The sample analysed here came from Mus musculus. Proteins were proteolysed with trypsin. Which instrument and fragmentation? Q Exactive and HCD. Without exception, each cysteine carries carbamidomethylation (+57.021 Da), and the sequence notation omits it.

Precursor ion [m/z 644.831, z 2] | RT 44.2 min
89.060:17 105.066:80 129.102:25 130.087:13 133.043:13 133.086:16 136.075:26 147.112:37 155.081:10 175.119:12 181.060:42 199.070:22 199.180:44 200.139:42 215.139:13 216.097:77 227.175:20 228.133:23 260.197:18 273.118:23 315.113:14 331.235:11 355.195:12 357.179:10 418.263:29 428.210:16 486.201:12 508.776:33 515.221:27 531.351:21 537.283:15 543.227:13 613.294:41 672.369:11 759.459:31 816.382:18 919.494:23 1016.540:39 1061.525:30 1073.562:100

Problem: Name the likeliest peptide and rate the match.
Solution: SQGPCLDISALK
Chance of being right: 99%
Close rivals: none found

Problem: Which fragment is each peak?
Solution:
147.11 y1
260.20 y2
331.24 y3
418.26 y4
531.35 y5
759.46 y7
919.49 y8
1016.54 y9
508.78 y9(2+)
1073.56 y10
537.28 y10(2+)
216.10 b2
273.12 b3
129.10 y1-18
130.09 y1-17
199.07 b2-17
155.08 internal-GP
315.11 internal-GPC
486.20 internal-PCLD
133.04 Imm-C(cam)